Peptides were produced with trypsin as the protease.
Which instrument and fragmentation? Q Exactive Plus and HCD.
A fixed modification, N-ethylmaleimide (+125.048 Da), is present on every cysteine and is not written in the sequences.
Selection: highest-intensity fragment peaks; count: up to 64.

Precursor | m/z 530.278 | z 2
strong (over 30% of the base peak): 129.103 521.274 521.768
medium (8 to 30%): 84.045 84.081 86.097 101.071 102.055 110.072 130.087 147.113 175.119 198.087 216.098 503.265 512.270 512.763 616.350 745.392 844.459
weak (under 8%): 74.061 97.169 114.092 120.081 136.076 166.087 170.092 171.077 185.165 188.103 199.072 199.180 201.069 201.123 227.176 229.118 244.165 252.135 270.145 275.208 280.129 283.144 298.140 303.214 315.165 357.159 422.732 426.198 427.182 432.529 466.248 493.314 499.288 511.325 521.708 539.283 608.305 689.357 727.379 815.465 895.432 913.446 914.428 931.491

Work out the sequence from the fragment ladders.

The precursor is at m/z 530.278, its charge is 2+, and its neutral mass is 1058.541 Da.

y series read C-terminus first; origin at water plus a proton (19.018):
y1 147.113: +128.095 = K
y2 275.208: +128.095 = K
y3 503.265: +228.057 = C(+125.05)
y4 616.350: +113.085 = L/I
y5 745.392: +129.042 = E
y6 844.459: +99.067 = V
y7 931.491: +87.032 = S
Last y ion to MH+: 128.06 = Q

b ions read from the N-terminal end; the starting point is a proton (1.007):
b2 216.098: +215.091 = a gap that may be N + T, or Q + S (this step gives no order)
b3 315.165: +99.067 = V
b 913.446: +598.281 = an unresolved gap
Last b -> MH+ - H2O (whole peptide): 128.09 = K

With a calculated mass of 1058.543 Da, QSVELCKK is the matched peptide. Telling L from I takes more than these masses.

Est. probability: 99%
Annotation:
ion	m/z
y1	147.113
y2	275.208
y3	503.265
y4	616.350
y5	745.392
y6	844.459
y6^2	422.732
y7	931.491
y7^2	466.248
b2	216.098
b3	315.165
b7	913.446
y1-H2O	129.103
y1-NH3	130.087
y5-H2O	727.379
b2-H2O	198.087
b2-NH3	199.072
b3-NH3	298.140
b4-H2O	426.198
b4-NH3	427.182
b5-H2O	539.283
b7-H2O	895.432
a1	101.071
a2	188.103
prec-H2O^2	521.274
prec-NH3^2	521.768
internal VE-CO	201.123
internal VE	229.118
internal CK	357.159
imm(E-H2O)	84.045
imm(K-NH3)	84.081
imm(L/I)	86.097
imm(E)	102.055